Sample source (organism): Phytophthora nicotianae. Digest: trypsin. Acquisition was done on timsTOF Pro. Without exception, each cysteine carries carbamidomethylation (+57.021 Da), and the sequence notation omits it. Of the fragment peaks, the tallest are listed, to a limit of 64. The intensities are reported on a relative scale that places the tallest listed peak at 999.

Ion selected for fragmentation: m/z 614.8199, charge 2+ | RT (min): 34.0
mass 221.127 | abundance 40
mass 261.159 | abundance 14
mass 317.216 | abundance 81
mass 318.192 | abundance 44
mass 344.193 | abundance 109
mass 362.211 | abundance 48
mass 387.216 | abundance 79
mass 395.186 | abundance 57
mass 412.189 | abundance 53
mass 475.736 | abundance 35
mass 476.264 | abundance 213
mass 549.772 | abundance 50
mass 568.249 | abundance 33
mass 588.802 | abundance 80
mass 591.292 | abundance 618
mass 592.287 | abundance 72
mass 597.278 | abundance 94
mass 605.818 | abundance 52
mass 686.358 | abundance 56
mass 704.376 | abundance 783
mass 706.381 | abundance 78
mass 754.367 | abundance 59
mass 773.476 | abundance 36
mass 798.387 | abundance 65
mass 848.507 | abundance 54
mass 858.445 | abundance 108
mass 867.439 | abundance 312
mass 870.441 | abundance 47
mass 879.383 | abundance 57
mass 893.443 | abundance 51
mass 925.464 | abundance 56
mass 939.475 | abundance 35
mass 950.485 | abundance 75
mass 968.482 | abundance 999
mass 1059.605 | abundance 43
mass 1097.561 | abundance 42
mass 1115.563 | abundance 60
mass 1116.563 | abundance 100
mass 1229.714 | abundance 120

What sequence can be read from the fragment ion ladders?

With a charge of 2+, the precursor at m/z 614.8199 amounts to 1227.625 Da as a neutral molecule.

y series, C-terminal residue first, counted from water plus a proton (19.018):
y(n) 476.264: +457.246 = an unassigned stretch
y(n) 591.292: +115.028 = D
y(n) 704.376: +113.084 = L/I
y(n) 867.439: +163.063 = Y
y(n) 968.482: +101.043 = T
y(n) 1115.563: +147.081 = F
Going from the last y ion to the whole peptide (MH+): 113.07 = L/I

b series, reading in from the N-terminus, initial value a proton (1.007):
b2 261.159: +260.152 = a mass that would fit F + L/I
b3 362.211: +101.052 = T

These steps get as far as LFTYLD[457.246], leaving the gaps open. Any L could be I.

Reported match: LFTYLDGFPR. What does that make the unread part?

Gap 457.246 -> GFPR (457.244)
The whole peptide comes to 1227.629 Da, against 1227.625 measured.

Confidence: 0.99
Labelled peaks: 261.159 [b(2)], 344.193 [b(3)-H2O], 362.211 [b(3)], 412.189 [internal-FTY], 475.736 [y(8)-H2O++], 476.264 [y(4)], 549.772 [y(9)-NH3++], 591.292 [y(5)], 605.818 [precursor-H2O++], 686.358 [y(6)-H2O], 704.376 [y(6)], 867.439 [y(7)], 939.475 [b(8)-H2O], 950.485 [y(8)-H2O], 968.482 [y(8)], 1097.561 [y(9)-H2O], 1115.563 [y(9)]